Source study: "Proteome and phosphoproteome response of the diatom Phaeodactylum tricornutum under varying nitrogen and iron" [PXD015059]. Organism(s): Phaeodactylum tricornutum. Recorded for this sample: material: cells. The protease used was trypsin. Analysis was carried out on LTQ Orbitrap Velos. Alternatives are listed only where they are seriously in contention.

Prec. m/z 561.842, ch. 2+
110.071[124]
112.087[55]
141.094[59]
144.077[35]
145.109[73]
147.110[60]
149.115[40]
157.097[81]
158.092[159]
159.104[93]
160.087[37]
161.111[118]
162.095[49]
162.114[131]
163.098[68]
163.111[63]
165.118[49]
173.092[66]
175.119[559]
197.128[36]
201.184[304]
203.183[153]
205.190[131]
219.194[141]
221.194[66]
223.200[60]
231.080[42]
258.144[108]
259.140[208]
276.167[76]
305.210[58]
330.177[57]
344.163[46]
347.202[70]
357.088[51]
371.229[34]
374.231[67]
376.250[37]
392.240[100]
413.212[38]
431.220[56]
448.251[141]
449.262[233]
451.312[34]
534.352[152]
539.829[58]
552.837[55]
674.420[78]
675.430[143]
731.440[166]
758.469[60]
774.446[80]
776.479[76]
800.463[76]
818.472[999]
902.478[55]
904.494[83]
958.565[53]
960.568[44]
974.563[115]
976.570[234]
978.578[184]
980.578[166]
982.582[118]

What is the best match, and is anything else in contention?
[iTRAQ8plex]-SGLLTATR (prob. 0.99)

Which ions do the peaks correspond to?
y1	175.12
b2	449.26
y2-NH3	259.14
y7	731.44
y1-NH3	158.09
a3	534.35
b4	675.43
y4	448.25
b1	392.24
y6	674.42
b5	776.48
y2	276.17
y3	347.20
b5-H2O	758.47
cleaved tag	305.21
y3-NH3	330.18
y4-NH3	431.22
parent-H2O²⁺	552.84
immonium R-NH3	112.09

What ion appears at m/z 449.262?
m/z: 449.262 | Ion: b2 | Description: the first 2 residues (SG), charge 1+

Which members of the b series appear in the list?
b1, b2, b4 and b5.

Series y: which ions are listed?
y1, y2, y3, y4, y6 and y7.

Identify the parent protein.
Tr-type G domain-containing protein (PHATRDRAFT_23444, B7GBQ5), residues 527 to 534.